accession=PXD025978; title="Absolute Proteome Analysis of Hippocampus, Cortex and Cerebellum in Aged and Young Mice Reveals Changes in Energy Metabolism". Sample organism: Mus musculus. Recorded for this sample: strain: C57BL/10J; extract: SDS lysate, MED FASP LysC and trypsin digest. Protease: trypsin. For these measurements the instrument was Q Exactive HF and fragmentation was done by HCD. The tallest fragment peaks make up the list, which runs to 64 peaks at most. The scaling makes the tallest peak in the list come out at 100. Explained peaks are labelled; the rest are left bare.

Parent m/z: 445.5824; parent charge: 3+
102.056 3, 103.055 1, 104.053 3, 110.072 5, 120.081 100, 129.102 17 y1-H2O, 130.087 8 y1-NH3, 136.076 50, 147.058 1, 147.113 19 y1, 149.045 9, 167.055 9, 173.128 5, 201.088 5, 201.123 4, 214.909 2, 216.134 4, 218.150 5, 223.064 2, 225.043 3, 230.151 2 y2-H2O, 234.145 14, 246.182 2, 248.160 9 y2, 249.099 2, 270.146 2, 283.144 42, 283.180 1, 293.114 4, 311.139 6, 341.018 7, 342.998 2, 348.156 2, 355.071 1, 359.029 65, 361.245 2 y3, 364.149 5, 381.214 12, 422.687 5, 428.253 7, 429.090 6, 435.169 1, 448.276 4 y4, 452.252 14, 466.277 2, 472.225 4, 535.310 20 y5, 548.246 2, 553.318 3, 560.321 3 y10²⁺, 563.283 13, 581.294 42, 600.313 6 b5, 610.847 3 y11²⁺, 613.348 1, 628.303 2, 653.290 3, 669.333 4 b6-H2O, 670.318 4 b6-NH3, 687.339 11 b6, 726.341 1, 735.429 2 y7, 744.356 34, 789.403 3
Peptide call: NTRIDSISSLTK (confidence 99%)
Modified residues: none
Molecular formula: C55H99N17O21
Theoretical neutral mass: 1333.7201 Da
Matched intensity: 18%
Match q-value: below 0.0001
Source protein: Reticulon-3 (Rtn3, Q9ES97)
Residues whose order the peaks leave open: R3-D5
Likely also present: FYEAFSK [z=2] - y2 234.145, b2 311.139, y3 381.214, y4 452.252, y5 581.294, y6 744.356